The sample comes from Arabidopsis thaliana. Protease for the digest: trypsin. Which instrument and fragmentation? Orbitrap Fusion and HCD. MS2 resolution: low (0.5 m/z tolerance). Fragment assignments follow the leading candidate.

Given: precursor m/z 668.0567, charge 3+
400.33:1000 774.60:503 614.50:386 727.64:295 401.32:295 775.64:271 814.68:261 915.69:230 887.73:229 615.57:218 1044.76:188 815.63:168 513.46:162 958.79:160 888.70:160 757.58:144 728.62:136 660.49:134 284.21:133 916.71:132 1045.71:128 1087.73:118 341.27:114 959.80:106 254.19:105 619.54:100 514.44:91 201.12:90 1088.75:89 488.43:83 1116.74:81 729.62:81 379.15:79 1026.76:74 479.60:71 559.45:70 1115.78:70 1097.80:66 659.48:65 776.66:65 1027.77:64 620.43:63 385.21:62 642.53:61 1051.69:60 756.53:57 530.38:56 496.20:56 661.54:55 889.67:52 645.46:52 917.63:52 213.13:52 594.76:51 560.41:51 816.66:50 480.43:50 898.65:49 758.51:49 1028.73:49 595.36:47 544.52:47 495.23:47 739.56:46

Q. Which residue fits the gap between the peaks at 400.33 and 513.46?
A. Observed difference: 113.13. Matching residue: leucine or isoleucine (L/I). Residue mass: 113.08.

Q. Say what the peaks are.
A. {"y4": 400.33, "y5": 513.46, "y6": 614.50, "y7": 727.64, "y8": 814.68, "y9": 915.69, "y10": 1044.76, "y11": 1115.78, "b3": 341.27, "b4": 488.43, "b5": 559.45, "b6": 660.49, "b7": 774.60, "b8": 887.73, "b9": 958.79, "b10": 1087.73, "b10++": 544.52, "y9-NH3": 898.65, "y10-H2O": 1026.76, "y11-H2O": 1097.80, "b6-H2O": 642.53, "b7-H2O": 756.53, "b7-NH3": 757.58, "y4 13C": 401.32, "b6 13C": 661.54, "y7 13C": 728.62, "b7-NH3 13C": 758.51, "b7 13C": 775.64, "y8 13C": 815.63, "b8 13C": 888.70, "y9 13C": 916.71, "b9 13C": 959.80, "y10 13C": 1045.71, "b10 13C": 1088.75}

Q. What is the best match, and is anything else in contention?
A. KVIFATNIAETSLTIPGVK
Chance of being right: 0.99

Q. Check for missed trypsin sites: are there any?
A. The sequence shows 1: after K1.

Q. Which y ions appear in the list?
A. y4, y5, y6, y7, y8, y9, y10 and y11.

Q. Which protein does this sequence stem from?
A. ATP-dependent RNA helicase DEAH11, chloroplastic (At4g01020, P0CE10), residues 572 to 590 (not unique: other genes encoding it, 7).

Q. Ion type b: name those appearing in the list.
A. b3, b4, b5, b6, b7, b8, b9 and b10.